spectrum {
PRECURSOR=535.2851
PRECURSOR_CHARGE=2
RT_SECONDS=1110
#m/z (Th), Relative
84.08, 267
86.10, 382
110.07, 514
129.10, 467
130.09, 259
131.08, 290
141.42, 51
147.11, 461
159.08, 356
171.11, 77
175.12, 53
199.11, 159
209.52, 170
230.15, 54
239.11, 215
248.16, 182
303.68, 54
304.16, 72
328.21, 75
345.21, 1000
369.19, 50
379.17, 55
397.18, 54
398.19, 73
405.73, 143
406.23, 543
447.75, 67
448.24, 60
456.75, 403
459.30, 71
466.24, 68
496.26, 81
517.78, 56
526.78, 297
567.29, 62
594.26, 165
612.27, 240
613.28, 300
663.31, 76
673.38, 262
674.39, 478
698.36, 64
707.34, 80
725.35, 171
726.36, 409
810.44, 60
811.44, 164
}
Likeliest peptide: SATHSQIPTK (confident)
Theoretical neutral mass: 1068.5564 Da
Mass error: -0.7 ppm
Intensity explained: 65%
Interpreted peaks: y1 (147.11) | y2 (248.16) | y3 (345.21) | y6 (673.38) | y7 (810.44) | y7++ (405.73) | b2 (159.08) | b4 (397.18) | b6 (612.27) | b7 (725.35) | y1-H2O (129.10) | y1-NH3 (130.09) | y2-H2O (230.15) | b4-H2O (379.17) | b6-H2O (594.26) | b7-H2O (707.34) | a2 (131.08) | a4 (369.19) | p-NH3++ (526.78) | int. PT-CO (171.11) | int. PT (199.11) | int. TH (239.11) | int. HSQI (466.24) | immonium K-NH3 (84.08) | immonium L/I (86.10) | immonium H (110.07)

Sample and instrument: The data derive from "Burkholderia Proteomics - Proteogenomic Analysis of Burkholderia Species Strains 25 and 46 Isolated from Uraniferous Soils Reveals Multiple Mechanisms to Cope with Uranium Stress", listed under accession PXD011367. organism=Burkholderia sp. H5.7(2011). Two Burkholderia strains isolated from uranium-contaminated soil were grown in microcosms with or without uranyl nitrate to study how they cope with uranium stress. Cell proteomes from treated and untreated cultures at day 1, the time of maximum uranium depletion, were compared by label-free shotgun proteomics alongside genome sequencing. The sample: strain: SRS-46; genome: SAMN08567954; material: cells; treatment: uranyl nitrate; dose: 1000 µM uranium; time: 1 day; medium: 4 M medium with 0.04% yeast extract. Digestion protease: trypsin. For these measurements the instrument was Q Exactive.